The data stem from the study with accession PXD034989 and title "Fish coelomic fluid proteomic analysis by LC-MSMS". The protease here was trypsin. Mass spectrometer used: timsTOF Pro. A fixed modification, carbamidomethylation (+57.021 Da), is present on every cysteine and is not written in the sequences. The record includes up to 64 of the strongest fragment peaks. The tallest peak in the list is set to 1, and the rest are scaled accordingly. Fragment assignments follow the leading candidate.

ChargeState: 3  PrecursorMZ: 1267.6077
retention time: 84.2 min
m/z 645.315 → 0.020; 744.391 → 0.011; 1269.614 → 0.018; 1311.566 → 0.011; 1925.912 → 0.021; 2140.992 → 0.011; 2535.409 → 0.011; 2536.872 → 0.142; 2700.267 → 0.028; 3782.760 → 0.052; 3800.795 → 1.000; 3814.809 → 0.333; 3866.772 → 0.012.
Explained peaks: y6 (645.32) | y7 (744.39) | y19 (1925.91) | y21 (2140.99) | b25 (2700.27) | prec (3800.80)
First choice: YFKPGM(ox)PFDVSVYITNPDNSPASGVEIDVTPDNAK (weak)